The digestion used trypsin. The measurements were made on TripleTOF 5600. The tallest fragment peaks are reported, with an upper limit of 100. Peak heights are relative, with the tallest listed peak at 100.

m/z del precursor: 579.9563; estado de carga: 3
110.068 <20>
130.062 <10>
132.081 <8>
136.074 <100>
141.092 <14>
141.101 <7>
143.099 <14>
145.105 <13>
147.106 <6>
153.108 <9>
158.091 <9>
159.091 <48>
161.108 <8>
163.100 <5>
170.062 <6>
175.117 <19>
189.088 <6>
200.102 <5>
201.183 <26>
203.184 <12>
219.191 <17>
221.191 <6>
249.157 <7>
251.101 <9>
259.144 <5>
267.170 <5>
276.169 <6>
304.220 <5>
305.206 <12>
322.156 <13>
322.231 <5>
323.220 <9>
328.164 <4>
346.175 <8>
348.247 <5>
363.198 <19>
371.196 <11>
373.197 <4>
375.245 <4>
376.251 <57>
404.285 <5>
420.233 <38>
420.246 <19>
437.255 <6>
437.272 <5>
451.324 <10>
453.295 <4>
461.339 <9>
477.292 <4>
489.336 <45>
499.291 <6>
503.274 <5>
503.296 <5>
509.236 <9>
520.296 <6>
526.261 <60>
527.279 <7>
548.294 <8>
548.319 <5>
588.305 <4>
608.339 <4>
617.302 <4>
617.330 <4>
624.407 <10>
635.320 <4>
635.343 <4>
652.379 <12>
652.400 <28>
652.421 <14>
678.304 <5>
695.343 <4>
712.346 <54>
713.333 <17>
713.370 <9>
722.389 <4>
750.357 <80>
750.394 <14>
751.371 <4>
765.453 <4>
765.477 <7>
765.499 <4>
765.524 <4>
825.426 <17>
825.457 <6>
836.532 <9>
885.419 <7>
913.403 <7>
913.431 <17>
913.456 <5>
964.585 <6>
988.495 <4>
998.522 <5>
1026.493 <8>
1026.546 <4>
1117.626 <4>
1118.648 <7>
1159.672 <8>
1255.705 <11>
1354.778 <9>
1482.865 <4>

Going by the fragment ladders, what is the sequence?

At charge 3+, a precursor m/z of 579.9563 gives a neutral mass of 1736.847 Da.

y series read C-terminus first; origin at water plus a proton (19.018):
y1 175.117: +156.099 = R
y2 276.169: +101.052 = T
y3 363.198: +87.029 = S
y4 526.261: +163.063 = Y
y5 712.346: +186.085 = W
y6 825.426: +113.080 = L/I
y7 988.495: +163.069 = Y
MH+ exceeds the last y ion by 749.36, corresponding to unidentified residues

b series, reading in from the N-terminus, initial value a proton (1.007):
b1 420.246: +419.239 = D with the terminal +304.21
b2 548.294: +128.048 = Q
b3 635.320: +87.026 = S
b4 750.357: +115.037 = D
b5 913.431: +163.074 = Y

The peptide assignment is [+304.2054]-DQSDYLWYSTR, for which the calculated mass is 1736.831 Da. The ladders do not distinguish L from I.

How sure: near certain
Interpreted peaks:
136.074,immonium Y
158.091,y1-17
159.091,immonium W
175.117,y1
189.088,int(ST)
251.101,int(YS)
259.144,y2-17
276.169,y2
346.175,y3-17
363.198,y3
420.246,b1
509.236,y4-17
520.296,a2
526.261,y4
548.294,b2
617.330,b3-18
635.320,b3
712.346,y5
750.357,b4
825.426,y6
913.431,b5
988.495,y7
1026.493,b6